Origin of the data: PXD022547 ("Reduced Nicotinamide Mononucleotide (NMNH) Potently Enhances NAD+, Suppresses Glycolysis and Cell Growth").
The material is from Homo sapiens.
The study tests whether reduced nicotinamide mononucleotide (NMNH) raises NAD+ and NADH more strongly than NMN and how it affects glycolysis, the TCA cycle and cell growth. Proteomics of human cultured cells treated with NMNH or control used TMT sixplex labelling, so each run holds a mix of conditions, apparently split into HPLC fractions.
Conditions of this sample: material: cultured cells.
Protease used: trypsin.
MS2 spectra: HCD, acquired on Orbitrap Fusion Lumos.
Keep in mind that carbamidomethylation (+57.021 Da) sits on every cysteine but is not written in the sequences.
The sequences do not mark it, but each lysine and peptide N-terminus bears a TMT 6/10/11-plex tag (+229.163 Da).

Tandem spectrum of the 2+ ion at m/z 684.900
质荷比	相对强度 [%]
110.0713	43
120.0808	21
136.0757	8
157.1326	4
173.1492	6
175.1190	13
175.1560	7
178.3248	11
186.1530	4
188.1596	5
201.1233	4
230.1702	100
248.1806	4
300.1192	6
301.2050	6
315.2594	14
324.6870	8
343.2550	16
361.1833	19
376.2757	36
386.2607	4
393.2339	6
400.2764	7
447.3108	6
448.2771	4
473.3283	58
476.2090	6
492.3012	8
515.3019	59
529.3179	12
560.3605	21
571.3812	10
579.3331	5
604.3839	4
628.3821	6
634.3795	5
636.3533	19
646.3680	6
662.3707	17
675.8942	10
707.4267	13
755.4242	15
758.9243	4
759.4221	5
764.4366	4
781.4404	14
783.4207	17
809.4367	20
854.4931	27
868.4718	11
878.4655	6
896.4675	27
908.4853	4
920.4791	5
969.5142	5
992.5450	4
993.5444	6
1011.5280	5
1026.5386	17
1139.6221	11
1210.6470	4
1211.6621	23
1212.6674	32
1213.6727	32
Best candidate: LGN(deam)FFSPK
Assignment confidence: almost certain, 99%
PTMs: deamidation on N3; Elemental formula: C60[13C]8H103N11[15N]2O16; Monoisotopic mass: 1367.7855 Da; Cleavages seen: 7 of 7; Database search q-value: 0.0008; From protein: Ras GTPase-activating-like protein IQGAP1 (IQGAP1, P46940); Species: Homo sapiens; Residues whose order the peaks leave open: none
Peaks accounted for:
- 230.1702: intact tag
- 515.3019: b3
- 473.3283: y2
- 376.2757: y1
- 896.4675: b6
- 854.4931: y5
- 120.0808: imm(F)
- 560.3605: y3
- 809.4367: b5
- 1026.5386: y7
- 662.3707: b4
- 343.2550: b1
- 315.2594: a1
- 781.4404: a5
- 707.4267: y4
- 868.4718: a6
- 675.8942: parent-H2O²⁺
- 400.2764: b2
- 878.4655: b6-H2O
- 969.5142: y6
- 634.3795: a4